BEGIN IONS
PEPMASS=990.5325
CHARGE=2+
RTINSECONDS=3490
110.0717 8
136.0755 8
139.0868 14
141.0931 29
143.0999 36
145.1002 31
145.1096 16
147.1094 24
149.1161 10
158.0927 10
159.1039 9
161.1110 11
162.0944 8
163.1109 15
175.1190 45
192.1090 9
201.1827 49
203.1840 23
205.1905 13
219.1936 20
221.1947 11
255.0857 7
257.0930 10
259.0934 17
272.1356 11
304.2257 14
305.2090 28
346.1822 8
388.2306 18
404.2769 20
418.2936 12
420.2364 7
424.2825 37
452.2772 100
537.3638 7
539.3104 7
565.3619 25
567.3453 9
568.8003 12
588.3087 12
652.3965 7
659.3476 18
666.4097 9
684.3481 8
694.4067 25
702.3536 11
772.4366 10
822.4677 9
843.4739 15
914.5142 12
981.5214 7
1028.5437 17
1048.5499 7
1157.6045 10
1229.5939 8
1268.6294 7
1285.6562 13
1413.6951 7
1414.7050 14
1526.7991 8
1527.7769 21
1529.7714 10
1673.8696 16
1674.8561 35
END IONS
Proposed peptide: (itraq8)-FSLVGIGGQDLNEGNR (confidence 0.90)
Calculated mass: 1979.0379 Da
Mass error: +6.3 ppm
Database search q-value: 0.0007
Protein match: Plastin-2 (LCP1, P13796)
Observed mass: 1979.050 Da
Interpreted peaks: 158.0927 [y1-NH3], 175.1190 [y1], 272.1356 [y2-NH3], 346.1822 [y3], 424.2825 [a1], 452.2772 [b1], 539.3104 [b2], 652.3965 [b3], 684.3481 [y6-H2O], 702.3536 [y6], 981.5214 [precursor-H2O(2+)], 1229.5939 [y12], 1673.8696 [b14-H2O], 1674.8561 [b14-NH3]
Likely interfering peptide: (itraq8)-FLEQQNAALAAEVNR (2+), giving 388.2306 [y3], 565.3619 [b2], 588.3087 [y5], 659.3476 [y6], 694.4067 [b3], 822.4677 [b4], 1028.5437 [y10], 1526.7991 [y14]

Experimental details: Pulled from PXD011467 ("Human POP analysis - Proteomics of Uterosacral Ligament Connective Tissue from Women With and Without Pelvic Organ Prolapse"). Sampled organism(s): Homo sapiens. Sample conditions: material: uterosacral ligament connective tissue. Digestion enzyme: trypsin. Data acquired on Q Exactive.